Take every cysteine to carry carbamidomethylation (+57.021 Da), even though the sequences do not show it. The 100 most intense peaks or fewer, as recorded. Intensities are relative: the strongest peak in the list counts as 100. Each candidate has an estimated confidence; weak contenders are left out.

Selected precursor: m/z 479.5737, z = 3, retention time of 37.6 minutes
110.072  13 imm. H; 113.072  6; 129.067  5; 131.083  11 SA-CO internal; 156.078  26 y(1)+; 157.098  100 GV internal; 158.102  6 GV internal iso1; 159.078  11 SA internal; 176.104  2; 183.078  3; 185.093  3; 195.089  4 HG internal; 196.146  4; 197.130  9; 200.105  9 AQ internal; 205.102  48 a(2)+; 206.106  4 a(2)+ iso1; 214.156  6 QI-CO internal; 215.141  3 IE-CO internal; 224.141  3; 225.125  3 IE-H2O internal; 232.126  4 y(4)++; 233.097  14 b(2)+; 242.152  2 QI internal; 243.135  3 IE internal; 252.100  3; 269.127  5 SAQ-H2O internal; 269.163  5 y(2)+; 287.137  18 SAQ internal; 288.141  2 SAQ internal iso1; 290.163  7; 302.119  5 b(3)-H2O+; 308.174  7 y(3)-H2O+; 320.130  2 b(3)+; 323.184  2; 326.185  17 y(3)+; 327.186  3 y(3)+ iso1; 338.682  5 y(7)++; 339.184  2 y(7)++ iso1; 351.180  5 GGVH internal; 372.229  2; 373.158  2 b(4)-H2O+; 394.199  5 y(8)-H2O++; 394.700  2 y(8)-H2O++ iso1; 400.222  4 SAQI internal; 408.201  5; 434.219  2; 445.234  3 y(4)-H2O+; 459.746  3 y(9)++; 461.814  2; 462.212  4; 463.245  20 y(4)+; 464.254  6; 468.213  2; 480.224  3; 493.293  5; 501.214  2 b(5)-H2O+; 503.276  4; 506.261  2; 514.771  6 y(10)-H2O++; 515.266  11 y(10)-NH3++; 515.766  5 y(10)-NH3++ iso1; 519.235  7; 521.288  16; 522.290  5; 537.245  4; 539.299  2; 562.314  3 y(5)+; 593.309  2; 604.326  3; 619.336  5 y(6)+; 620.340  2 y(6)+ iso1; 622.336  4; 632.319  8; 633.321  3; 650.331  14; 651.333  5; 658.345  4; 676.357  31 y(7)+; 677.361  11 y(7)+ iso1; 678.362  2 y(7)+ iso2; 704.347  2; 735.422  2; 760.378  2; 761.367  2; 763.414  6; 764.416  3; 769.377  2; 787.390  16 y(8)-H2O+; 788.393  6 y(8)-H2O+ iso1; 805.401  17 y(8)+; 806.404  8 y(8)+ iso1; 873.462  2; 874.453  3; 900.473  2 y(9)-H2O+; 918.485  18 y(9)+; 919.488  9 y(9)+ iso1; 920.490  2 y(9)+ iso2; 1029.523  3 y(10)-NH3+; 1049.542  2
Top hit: TMSAQIEGGVHGLH
Est. probability: 99%
Monoisotopic mass: 1435.6878 Da
Precursor mass error: +8.0 ppm
Share of listed intensity explained: 74%
Bonds covered: 11 of 13
Protein's organism: Homo sapiens
Residues the ladder does not order: T1-M2, A4-Q5

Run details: organism=Homo sapiens. Fragmentation type: HCD.